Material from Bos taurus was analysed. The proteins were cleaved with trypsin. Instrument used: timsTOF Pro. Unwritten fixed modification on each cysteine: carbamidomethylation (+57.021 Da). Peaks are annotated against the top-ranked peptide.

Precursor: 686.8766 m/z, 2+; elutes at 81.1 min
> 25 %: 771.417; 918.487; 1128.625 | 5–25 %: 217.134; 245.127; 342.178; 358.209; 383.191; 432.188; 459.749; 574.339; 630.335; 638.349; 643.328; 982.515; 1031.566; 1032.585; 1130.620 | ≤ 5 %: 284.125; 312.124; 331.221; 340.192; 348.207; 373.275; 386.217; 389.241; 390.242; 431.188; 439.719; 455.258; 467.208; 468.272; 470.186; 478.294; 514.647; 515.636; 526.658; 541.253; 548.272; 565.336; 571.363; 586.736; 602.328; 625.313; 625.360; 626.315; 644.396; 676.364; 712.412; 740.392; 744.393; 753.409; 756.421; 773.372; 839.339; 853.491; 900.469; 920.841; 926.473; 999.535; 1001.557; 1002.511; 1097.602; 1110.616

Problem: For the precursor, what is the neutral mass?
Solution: 1371.739 Da, calculated as (m/z − 1.00728) × 2.

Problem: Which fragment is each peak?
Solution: 389.24 -> y3 +LEK | 771.42 -> y7 | 386.22 -> y7++ | 918.49 -> y8 +F | 459.75 -> y8++ | 1031.57 -> y9 +L | 1128.63 -> y10 +P | 638.35 -> y11++ +F | 245.13 -> b2 +PF | 342.18 -> b3 +P | 455.26 -> b4 +L | 602.33 -> b5 +F | 756.42 -> b7 +PG | 1097.60 -> b10 +EVL | 753.41 -> y7-H2O | 900.47 -> y8-H2O | 1110.62 -> y10-H2O | 217.13 -> a2 | 574.34 -> a5 | 358.21 -> internal-FPL | 383.19 -> internal-PGEV | 431.19 -> internal-FPGE | 625.31 -> internal-PGEVLE

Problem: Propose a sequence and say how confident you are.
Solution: PFPLFPGEVLEK
Certainty: secure, 99%